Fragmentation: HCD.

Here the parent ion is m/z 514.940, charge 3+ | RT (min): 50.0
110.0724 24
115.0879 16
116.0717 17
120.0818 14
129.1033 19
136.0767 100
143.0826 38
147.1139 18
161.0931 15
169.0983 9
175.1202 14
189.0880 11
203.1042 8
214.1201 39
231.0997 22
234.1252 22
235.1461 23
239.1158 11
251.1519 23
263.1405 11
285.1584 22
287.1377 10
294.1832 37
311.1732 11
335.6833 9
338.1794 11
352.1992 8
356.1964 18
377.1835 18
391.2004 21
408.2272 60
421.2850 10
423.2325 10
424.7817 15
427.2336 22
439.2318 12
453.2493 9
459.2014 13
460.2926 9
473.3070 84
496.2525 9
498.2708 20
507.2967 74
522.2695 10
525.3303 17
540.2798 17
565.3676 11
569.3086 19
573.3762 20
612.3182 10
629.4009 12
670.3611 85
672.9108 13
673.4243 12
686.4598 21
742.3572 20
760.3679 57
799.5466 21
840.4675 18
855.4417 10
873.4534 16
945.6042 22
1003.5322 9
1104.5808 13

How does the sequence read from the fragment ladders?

Taking the precursor at m/z 514.940 with its charge of 3+, we get a neutral mass of 1541.798 Da.

From the C-terminus, the y series, with water plus one proton (19.018) as its origin:
y1 147.1139: +128.0961 = K
y2 294.1832: +147.0693 = F
y3 408.2272: +114.0440 = N
y4 507.2967: +99.0695 = V
y5 670.3611: +163.0644 = Y
y7 840.4675: +170.1064 = a gap that fits A + V, or G + L/I (order open)
y8 1003.5322: +163.0647 = Y
y9 1104.5808: +101.0486 = T
Difference between MH+ and the last y ion: 438.22 = a gap of unknown composition

b series | from N-terminus | start H+ (1.007):
b2 189.0880: +188.0807 = a gap that fits G + M, or S + T (order open)
b4 439.2318: +250.1438 = a gap that fits H + L/I (order open)
b5 540.2798: +101.0480 = T
b7 760.3679: +220.0881 = a gap that fits G + Y (order open)
b8 873.4534: +113.0855 = L/I

The complement of y 840.4675 lies 57.02 from b 760.3679: G

Sequence with mass gaps: [188.0807 Da][250.1438 Da]TYGLYVNFK. Any L could be I.

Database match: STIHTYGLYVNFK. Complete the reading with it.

- ST: calculated 188.080, observed 188.0807
- IH: calculated 250.143, observed 250.1438
Whole peptide: calculated 1541.788 Da, measured 1541.798.

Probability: 99%
Peaks accounted for:
| m/z | ion |
|---|---|
| 110.07 | imm(H) |
| 120.08 | imm(F) |
| 129.10 | y(1)-H2O |
| 136.08 | imm(Y) |
| 147.11 | y(1) |
| 161.09 | a(2) |
| 189.09 | b(2) |
| 214.12 | int VN |
| 235.15 | int YV-CO |
| 239.12 | int HT |
| 251.15 | int IH |
| 263.14 | int YV |
| 294.18 | y(2) |
| 335.68 | y(5)++ |
| 352.20 | int TIH |
| 377.18 | int YVN |
| 391.20 | y(3)-NH3 |
| 408.23 | y(3) |
| 439.23 | b(4) |
| 453.25 | int TIHT |
| 459.20 | int HTYG |
| 507.30 | y(4) |
| 522.27 | b(5)-H2O |
| 540.28 | b(5) |
| 612.32 | y(10)-H2O++ |
| 670.36 | y(5) |
| 742.36 | b(7)-H2O |
| 760.37 | b(7) |
| 840.47 | y(7) |
| 855.44 | b(8)-H2O |
| 873.45 | b(8) |
| 1003.53 | y(8) |
| 1104.58 | y(9) |